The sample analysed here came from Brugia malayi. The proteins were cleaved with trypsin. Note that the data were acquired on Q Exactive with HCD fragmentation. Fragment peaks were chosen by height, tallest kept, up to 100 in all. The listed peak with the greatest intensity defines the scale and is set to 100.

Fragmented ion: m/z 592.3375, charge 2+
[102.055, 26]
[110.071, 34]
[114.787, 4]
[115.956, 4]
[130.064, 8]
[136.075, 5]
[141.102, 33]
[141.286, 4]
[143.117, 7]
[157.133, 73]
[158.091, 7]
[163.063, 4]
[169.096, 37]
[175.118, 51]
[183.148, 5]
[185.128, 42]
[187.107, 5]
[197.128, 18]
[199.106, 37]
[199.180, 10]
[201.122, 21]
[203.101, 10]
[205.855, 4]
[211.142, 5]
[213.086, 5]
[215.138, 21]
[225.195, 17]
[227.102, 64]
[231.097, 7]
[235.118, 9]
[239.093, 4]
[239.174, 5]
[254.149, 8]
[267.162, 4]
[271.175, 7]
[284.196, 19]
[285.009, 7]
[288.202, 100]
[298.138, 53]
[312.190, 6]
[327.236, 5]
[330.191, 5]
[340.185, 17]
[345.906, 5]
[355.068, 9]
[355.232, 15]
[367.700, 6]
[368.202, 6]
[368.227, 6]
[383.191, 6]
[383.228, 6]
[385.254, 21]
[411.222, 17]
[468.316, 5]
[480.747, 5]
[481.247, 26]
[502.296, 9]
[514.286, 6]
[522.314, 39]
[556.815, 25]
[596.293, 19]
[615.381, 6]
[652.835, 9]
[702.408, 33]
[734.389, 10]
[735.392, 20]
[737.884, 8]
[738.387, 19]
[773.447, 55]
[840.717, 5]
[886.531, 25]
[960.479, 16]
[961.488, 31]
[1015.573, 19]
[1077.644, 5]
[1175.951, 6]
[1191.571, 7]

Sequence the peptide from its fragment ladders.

The precursor, m/z 592.3375 with charge state 2+, has neutral mass 1182.660 Da.

y ladder, starting at 19.018 for water plus a proton, read from the C-terminus:
y1 175.118: +156.100 = R
y2 288.202: +113.084 = L/I
y4 502.296: +214.094 = a gap that could be D + V
y5 615.381: +113.085 = L/I
y6 702.408: +87.027 = S
y7 773.447: +71.039 = A
y8 886.531: +113.084 = L/I
y9 1015.573: +129.042 = E
Going from the last y ion to the whole peptide (MH+): 168.09 = a gap that could be A + P

b series from the N-terminal end, starting value H+ (1.007):
b2 169.096: +168.089 = a gap that could be A + P
b3 298.138: +129.042 = E
b4 411.222: +113.084 = L/I

The steps fix <gap 168.089>ELASL<gap 214.094>LR, where a mass stands for residues that they leave open. L = Leu or Ile.

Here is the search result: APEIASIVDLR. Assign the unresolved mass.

168.089: AP, 168.090 by calculation
214.094: VD, 214.095 by calculation
The whole peptide comes to 1182.661 Da, against 1182.660 measured.

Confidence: 0.99
Identified fragments:
- 102.06: imm E
- 141.10: a2+
- 158.09: y1-NH3+
- 169.10: b2+
- 175.12: y1+
- 271.18: y2-NH3+
- 288.20: y2+
- 298.14: b3+
- 340.19: internal-PEI
- 383.23: a4+
- 411.22: b4+
- 502.30: y4+
- 556.82: y10++
- 615.38: y5+
- 702.41: y6+
- 773.45: y7+
- 886.53: y8+
- 1015.57: y9+